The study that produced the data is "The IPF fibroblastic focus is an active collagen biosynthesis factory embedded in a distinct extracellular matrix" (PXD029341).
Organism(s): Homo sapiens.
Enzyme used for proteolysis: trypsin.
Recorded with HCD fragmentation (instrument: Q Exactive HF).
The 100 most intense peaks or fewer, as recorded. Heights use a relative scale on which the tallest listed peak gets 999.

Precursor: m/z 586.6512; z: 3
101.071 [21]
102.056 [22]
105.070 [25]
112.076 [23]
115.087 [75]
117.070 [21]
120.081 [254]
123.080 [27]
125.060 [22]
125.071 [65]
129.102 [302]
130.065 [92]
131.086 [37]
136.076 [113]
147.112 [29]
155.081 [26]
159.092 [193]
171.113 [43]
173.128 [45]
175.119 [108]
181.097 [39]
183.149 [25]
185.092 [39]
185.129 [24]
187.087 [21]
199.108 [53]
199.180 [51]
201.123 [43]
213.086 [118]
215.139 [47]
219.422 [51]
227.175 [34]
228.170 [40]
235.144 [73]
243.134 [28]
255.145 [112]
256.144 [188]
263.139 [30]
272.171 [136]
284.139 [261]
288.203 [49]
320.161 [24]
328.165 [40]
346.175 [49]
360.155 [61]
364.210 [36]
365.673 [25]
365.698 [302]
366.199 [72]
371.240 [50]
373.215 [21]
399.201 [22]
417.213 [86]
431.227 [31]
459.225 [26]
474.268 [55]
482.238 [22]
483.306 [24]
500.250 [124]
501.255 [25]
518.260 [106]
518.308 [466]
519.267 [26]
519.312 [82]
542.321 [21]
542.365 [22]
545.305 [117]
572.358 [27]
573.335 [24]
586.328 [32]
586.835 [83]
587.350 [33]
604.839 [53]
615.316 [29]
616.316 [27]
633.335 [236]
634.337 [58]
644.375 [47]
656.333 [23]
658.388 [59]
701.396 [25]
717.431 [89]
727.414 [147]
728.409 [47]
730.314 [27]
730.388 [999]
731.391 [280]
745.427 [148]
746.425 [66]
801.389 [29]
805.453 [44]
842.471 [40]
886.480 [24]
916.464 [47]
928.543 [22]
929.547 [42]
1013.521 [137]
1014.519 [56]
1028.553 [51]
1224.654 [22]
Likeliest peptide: KVPTFATPWPDFVPR
Confidence: 99%
Modified residues: none; Formula: C86H124N20O20; Monoisotopic mass: 1756.9301 Da; Error: +1.0 ppm; Share of listed intensity explained: 69%; Backbone bonds with an ion: 11 of 14; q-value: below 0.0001; Protein match: Thyroglobulin (TG, P01266); Position in protein: 2677-2691; Order not fixed by the main ion series: K1-V2, P3-F5
Fragment matches: immonium F (120.08) | immonium W (159.09) | PT-CO internal (171.11) | y1 (175.12) | PT-H2O internal (181.10) | PD-CO internal (185.09) | PT internal (199.11) | PD internal (213.09) | b2 (228.17) | y2-NH3 (255.15) | PW-CO internal (256.14) | y2 (272.17) | PW internal (284.14) | TFA internal (320.16) | PTF-H2O internal (328.17) | PTF internal (346.18) | PDF internal (360.16) | b7-H2O++ (364.21) | y6++ (365.70) | y6++ M+1 (366.20) | y3 (371.24) | b7++ (373.22) | PTFA internal (417.21) | PDFV internal (459.23) | TPWP internal (482.24) | PTFAT internal (518.26) | y4 (518.31) | PTFAT internal M+1 (519.27) | y4 M+1 (519.31) | b5 (573.34) | PTFATP internal (615.32) | y5 (633.34) | y5 M+1 (634.34) | b6 (644.38) | a7 (717.43) | b7-H2O (727.41) | y6 (730.39) | y6 M+1 (731.39) | b7 (745.43) | b7 M+1 (746.43) | b8 (842.47) | y7 (916.46) | y8 (1013.52) | y8 M+1 (1014.52) | b9 (1028.55)